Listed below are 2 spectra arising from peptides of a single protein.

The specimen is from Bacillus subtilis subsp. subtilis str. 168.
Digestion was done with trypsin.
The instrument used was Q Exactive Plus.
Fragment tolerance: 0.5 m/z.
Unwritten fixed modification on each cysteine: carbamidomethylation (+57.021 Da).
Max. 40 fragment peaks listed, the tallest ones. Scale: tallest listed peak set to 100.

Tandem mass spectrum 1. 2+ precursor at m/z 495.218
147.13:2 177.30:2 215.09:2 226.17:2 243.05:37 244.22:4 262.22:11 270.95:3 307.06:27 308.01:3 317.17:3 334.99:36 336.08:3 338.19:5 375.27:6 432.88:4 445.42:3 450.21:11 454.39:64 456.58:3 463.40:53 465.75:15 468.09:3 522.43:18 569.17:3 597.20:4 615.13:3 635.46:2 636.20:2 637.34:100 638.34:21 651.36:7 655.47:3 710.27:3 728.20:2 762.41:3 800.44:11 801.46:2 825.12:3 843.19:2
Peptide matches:
* (ac)-M(ox)YDFLDK | 0.85
Marked peaks: 147.13 y1 | 262.22 y2 | 375.27 y3 | 450.21 b3-H2O | 468.09 b3 | 522.43 y4 | 597.20 b4-H2O | 615.13 b4 | 637.34 y5 | 638.34 y5 M+1 | 710.27 b5-H2O | 728.20 b5 | 800.44 y6 | 801.46 y6 M+1

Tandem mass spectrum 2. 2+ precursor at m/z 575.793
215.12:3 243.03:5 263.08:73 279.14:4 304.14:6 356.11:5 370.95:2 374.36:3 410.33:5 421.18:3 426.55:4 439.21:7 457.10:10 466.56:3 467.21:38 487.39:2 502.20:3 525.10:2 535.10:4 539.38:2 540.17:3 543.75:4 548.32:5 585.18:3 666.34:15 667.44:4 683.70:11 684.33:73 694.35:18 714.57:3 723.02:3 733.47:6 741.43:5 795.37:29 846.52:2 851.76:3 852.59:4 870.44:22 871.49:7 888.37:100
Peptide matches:
* ELLTQVGM(ox)PF | 0.99
Marked peaks: 215.12 a2 | 243.03 b2 | 263.08 y2 | 356.11 b3 | 439.21 b4-H2O | 457.10 b4 | 467.21 y4 | 585.18 b5 | 666.34 b6-H2O | 684.33 b6 | 694.35 y6 | 741.43 b7 | 795.37 y7 | 870.44 b8-H2O | 888.37 b8

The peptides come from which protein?
Large ribosomal subunit protein uL5 (rplE, P12877).

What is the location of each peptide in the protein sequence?
MYDFLDK (96-102), ELLTQVGMPF (168-177).

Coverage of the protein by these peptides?
The coverage comes to 17 of 179 residues, or 9%.